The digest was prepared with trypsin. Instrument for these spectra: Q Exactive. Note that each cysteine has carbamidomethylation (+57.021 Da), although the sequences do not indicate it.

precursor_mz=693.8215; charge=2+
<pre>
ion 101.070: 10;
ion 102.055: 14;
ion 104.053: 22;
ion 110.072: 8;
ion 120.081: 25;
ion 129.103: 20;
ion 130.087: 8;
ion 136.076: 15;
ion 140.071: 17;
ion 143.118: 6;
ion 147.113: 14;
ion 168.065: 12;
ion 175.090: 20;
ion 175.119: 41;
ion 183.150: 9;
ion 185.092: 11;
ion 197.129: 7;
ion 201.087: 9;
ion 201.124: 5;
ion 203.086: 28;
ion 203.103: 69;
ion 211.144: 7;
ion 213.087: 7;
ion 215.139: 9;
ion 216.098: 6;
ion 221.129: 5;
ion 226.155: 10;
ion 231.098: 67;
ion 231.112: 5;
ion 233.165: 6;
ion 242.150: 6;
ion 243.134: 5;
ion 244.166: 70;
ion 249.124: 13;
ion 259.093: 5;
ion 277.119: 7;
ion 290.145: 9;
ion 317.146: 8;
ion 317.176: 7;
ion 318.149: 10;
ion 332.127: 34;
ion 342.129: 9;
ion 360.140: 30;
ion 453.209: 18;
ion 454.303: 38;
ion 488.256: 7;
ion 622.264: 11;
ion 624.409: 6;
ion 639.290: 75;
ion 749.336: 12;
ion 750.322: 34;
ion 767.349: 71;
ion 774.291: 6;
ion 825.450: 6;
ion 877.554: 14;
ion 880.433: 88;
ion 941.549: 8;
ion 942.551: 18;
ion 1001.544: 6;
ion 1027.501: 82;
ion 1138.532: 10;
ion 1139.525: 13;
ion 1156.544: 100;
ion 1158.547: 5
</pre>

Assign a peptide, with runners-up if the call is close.
TEEFLQWYDR 0.99

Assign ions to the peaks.
175.12 (y1); 290.15 (y2); 453.21 (y3); 639.29 (y4); 767.35 (y5); 880.43 (y6); 1027.50 (y7); 1156.54 (y8); 231.10 (b2); 360.14 (b3); 622.26 (y4-NH3); 749.34 (y5-H2O); 750.32 (y5-NH3); 1138.53 (y8-H2O); 1139.53 (y8-NH3); 213.09 (b2-H2O); 342.13 (b3-H2O); 203.10 (a2); 242.15 (int LQ); 249.12 (int EF-CO); 259.09 (int EE); 277.12 (int EF); 101.07 (Q immonium); 102.06 (E immonium); 120.08 (F immonium); 136.08 (Y immonium)
Apparently also in the isolation window: MAEIGIM[Oxidation]GIPIPK, charge 2, m/z 693.38; its peaks: 147.11 (y1); 203.09 (b2); 244.17 (y2); 332.13 (b3); 454.30 (y4); 624.41 (y6); 941.55 (y9)